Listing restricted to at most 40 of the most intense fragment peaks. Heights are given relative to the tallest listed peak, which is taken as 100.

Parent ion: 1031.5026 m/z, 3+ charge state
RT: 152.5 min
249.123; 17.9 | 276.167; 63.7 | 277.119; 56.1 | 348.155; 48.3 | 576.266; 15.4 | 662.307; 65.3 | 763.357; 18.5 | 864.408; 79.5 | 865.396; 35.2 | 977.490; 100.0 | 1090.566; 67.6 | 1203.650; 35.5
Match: FEALDIEKAEHMETNMLILTTPSSDTR (confidence 90%)
Modifications: none | Elemental formula: C132H214N34O47S2 | Precursor mass error: +0.6 ppm | Bonds covered: 10 of 26 | Precursor neutral mass: 3091.486 Da | Order not fixed by the main ion series: F1-E2, L4-D5, I6-M16, P22-D25, T26-R27
Peak labels: 977.490 y9, 864.408 y8, 1090.566 y10, 662.307 y6, 276.167 y2, 277.119 b2, 348.155 b3, 1203.650 y11, 763.357 y7, 249.123 a2, 576.266 b5

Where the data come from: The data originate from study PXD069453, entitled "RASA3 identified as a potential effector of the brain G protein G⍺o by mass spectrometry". The specimen is from Mus musculus. For digestion, trypsin was used. Recorded on Q Exactive Plus.